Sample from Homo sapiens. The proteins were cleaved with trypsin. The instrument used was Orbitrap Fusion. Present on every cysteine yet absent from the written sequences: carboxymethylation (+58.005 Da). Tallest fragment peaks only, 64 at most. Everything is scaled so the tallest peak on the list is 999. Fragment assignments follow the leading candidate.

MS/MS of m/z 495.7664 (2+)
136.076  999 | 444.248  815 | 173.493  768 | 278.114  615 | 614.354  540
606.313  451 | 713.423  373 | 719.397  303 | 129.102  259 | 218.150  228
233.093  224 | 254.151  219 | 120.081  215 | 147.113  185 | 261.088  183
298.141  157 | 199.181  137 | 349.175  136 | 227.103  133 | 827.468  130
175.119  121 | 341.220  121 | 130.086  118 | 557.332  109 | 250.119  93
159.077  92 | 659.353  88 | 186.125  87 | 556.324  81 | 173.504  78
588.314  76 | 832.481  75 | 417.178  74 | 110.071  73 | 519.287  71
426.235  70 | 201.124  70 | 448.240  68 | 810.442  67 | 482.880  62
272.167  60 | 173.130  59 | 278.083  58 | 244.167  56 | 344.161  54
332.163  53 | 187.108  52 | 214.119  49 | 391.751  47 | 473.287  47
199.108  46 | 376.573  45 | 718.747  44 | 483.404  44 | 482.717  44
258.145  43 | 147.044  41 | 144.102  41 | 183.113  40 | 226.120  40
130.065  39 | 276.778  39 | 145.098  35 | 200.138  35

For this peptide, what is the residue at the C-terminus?
K (lysine).

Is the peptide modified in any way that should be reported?
Nope.

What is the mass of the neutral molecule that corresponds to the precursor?
989.518 Da; that is (m/z − 1.00728) times 2.

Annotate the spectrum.
147.113 -> y1, 218.150 -> y2, 444.248 -> y4, 557.332 -> y5, 614.354 -> y6, 713.423 -> y7, 827.468 -> y8, 278.114 -> b2, 129.102 -> y1-H2O, 130.086 -> y1-NH3, 200.138 -> y2-H2O, 201.124 -> y2-NH3, 426.235 -> y4-H2O, 810.442 -> y8-NH3, 261.088 -> b2-NH3, 417.178 -> b4-NH3, 250.119 -> a2, 186.125 -> internal NV-CO, 199.108 -> internal PE-CO, 214.119 -> internal NV, 227.103 -> internal PE, 298.141 -> internal PEA, 136.076 -> Imm-Y

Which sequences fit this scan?
YNVGLPEAK
Match confidence: near certain, 99%
Lower-ranked matches: n/a

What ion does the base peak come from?
The peak at m/z 136.076 belongs to Imm-Y, i.e. the immonium ion of tyrosine.